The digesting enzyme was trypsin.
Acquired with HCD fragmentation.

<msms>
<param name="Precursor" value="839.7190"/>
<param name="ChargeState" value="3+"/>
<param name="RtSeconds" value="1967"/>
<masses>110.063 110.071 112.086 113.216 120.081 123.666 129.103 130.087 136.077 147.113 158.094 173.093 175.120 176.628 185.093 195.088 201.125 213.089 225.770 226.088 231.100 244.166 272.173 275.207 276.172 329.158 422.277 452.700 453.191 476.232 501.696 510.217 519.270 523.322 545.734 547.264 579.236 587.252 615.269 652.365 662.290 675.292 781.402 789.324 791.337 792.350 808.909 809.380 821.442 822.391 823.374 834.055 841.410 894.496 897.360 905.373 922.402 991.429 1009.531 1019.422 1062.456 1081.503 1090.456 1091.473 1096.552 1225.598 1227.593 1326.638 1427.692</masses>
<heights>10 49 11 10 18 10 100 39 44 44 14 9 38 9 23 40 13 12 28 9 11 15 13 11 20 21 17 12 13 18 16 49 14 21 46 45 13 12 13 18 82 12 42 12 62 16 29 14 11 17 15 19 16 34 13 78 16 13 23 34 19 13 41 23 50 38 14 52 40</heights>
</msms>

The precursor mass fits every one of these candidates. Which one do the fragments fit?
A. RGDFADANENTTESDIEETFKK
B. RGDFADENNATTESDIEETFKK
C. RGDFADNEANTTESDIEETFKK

It is B, RGDFADENNATTESDIEETFKK.

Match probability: 0.99
Assigned peaks: 112.086 = immonium R-NH3, 120.081 = immonium F, 129.103 = y(1)-H2O, 130.087 = y(1)-NH3, 147.113 = y(1), 173.093 = internal AT, 213.089 = internal TE-H2O, 231.100 = internal TE, 275.207 = y(2), 276.172 = internal FK, 329.158 = b(3), 422.277 = y(3), 453.191 = b(8)++, 476.232 = b(4), 501.696 = b(9)-NH3++, 510.217 = b(9)++, 519.270 = a(5), 523.322 = y(4), 545.734 = b(10)++, 547.264 = b(5), 587.252 = b(11)-H2O++, 652.365 = y(5), 662.290 = b(6), 781.402 = y(6), 791.337 = b(7), 834.055 = parent-NH3+++, 894.496 = y(7), 905.373 = b(8), 991.429 = a(9), 1009.531 = y(8), 1019.422 = b(9), 1062.456 = a(10), 1090.456 = b(10), 1096.552 = y(9), 1225.598 = y(10), 1326.638 = y(11), 1427.692 = y(12)